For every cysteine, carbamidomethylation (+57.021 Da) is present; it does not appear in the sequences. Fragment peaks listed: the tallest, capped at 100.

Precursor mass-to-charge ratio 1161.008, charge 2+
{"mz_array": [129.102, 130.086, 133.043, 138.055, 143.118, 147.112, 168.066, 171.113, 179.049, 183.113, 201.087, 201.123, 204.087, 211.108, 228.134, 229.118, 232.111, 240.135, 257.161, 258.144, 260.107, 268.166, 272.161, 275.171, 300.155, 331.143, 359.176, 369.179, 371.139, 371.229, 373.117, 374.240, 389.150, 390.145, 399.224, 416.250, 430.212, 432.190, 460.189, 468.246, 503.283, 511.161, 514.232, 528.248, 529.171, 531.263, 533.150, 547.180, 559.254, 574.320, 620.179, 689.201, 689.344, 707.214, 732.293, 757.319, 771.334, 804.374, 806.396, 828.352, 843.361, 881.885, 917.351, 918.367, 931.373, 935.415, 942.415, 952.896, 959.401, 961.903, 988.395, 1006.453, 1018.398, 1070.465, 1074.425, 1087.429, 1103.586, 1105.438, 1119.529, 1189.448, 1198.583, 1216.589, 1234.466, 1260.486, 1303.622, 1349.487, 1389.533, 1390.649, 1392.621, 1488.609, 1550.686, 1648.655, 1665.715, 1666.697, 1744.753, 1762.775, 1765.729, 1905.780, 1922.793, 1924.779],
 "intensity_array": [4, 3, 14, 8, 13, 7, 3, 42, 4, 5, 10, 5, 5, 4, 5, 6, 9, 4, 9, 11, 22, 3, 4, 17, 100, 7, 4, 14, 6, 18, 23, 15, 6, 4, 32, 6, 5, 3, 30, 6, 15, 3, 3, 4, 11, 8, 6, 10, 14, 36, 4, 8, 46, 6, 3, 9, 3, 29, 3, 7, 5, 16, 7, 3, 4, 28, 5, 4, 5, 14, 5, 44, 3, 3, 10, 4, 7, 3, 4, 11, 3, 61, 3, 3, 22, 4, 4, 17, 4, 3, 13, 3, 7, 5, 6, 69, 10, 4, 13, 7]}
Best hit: VAEVCPDCSSPIAMDN(deam)AEVQK
P(correct): 99%
Modified residues: deamidation on N16
Elemental formula: C94H153N25O37S3
Calculated monoisotopic mass: 2320.0021 Da
Share of listed intensity explained: 79%
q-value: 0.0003
Source protein: Cystatin fetuin-B-type domain-containing protein (A0A8P4G3X5)
Protein positions: 145-165
Precursor neutral mass: 2320.001 Da
Order taken from the database: V1-A2
Peak labels: 147.11 y1 | 275.17 y2 | 374.24 y3 | 503.28 y4 | 574.32 y5 | 689.34 y6 | 804.37 y7 | 935.42 y8 | 1006.45 y9 | 1119.53 y10 | 1216.59 y11 | 1303.62 y12 | 1390.65 y13 | 1550.69 y14 | 1665.72 y15 | 1762.78 y16 | 881.89 y16^2 | 1922.79 y17 | 961.90 y17^2 | 171.11 b2 | 300.16 b3 | 399.22 b4 | 559.25 b5 | 771.33 b7 | 931.37 b8 | 1018.40 b9 | 1105.44 b10 | 129.10 y1-H2O | 130.09 y1-NH3 | 257.16 y2-H2O | 258.14 y2-NH3 | 1198.58 y11-H2O | 1744.75 y16-H2O | 1905.78 y17-NH3 | 952.90 y17-H2O^2 | 1087.43 b10-H2O | 143.12 a2 | 272.16 a3 | 371.23 a4 | 531.26 a5 | 201.09 int AE | 201.12 int EV-CO | 211.11 int EV-H2O | 228.13 int VQ | 229.12 int EV | 232.11 int VC-CO | 260.11 int VC | 371.14 int EVC-H2O | 373.12 int CPD | 389.15 int EVC | 460.19 int AEVC | 528.25 int PIAMD | 533.15 int CPDC | 547.18 int PDCSS | 133.04 imm(C(cam))

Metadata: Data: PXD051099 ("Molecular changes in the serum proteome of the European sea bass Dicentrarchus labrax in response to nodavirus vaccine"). The origin of the sample is Dicentrarchus labrax. Recorded for this sample: material: blood serum. The enzyme used for digestion was trypsin. Instrument for these spectra: Orbitrap Exploris 480.